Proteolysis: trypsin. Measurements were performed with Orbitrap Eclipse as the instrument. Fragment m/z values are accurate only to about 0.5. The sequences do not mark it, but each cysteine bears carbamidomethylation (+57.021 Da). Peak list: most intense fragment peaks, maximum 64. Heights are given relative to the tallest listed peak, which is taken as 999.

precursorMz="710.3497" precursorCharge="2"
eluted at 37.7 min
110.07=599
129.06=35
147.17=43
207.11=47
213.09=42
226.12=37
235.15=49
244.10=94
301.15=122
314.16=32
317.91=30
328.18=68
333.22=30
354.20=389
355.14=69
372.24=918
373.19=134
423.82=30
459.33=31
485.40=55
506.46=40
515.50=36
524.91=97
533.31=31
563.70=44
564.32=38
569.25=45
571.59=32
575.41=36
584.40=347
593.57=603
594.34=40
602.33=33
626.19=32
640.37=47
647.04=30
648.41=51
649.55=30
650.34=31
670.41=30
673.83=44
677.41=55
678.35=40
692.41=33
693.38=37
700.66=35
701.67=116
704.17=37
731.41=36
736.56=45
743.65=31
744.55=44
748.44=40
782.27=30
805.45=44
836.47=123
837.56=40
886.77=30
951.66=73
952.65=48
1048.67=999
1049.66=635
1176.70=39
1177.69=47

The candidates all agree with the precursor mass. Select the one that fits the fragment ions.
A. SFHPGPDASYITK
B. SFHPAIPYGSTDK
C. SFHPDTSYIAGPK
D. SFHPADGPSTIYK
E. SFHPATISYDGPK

It's C: SFHPDTSYIAGPK. Looking at matched b and y ions, we get 7 for A, 9 for B, 14 for C, 9 for D and 11 for E.

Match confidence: almost certain
Matched peaks: {"immonium H": 110.07, "y1-H2O": 129.06, "y1": 147.17, "a2": 207.11, "y2-H2O": 226.12, "b2": 235.15, "y2": 244.10, "y3": 301.15, "b3-H2O or y4-H2O": 354.20, "y4 or b3": 372.24, "y5": 485.40, "y10 2+ or b9 2+": 524.91, "b5": 584.40, "y11 2+": 593.57, "y6": 648.41, "parent-H2O 2+": 701.67, "y8": 836.47, "y8 isotope": 837.56, "y9": 951.66, "y9 isotope": 952.65, "y10": 1048.67, "y10 isotope": 1049.66, "b11": 1176.70}